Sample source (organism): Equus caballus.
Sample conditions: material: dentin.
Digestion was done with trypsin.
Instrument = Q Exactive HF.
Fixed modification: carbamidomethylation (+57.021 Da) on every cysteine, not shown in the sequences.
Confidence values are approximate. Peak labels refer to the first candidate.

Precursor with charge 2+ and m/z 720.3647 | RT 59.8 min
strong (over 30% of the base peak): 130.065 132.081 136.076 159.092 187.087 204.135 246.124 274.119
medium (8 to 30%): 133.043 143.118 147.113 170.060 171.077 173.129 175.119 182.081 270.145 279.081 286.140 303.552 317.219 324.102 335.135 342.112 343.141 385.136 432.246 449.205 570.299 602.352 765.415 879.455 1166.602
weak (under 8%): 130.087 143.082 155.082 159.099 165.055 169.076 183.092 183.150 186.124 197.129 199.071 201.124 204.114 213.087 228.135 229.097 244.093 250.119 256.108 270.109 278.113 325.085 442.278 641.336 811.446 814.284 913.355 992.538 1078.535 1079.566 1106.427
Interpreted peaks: 147.11 is y1 | 204.14 is y2 | 317.22 is y3 | 432.25 is y4 | 602.35 is y6 | 765.42 is y7 | 879.46 is y8 | 992.54 is y9 | 1079.57 is y10 | 1166.60 is y11 | 274.12 is b2 | 130.09 is y1-NH3 | 186.12 is y2-H2O | 256.11 is b2-H2O | 343.14 is b3-H2O | 246.12 is a2 | 173.13 is internal-SL-CO | 201.12 is internal-SL | 228.14 is internal-LN | 250.12 is internal-NY-CO | 278.11 is internal-NY | 286.14 is internal-GID | 335.14 is internal-NYG | 449.21 is internal-YGID | 136.08 is immonium Y | 159.09 is immonium W
Matches:
  SWSSLNYGIDLGK, 98%
Formula: C65H98N16O21; Calculated monoisotopic mass: 1438.7092 Da; Intensity explained: 52%; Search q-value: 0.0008; Observed mass: 1438.715 Da; Residues the ladder does not order: S1-W2, G8-I9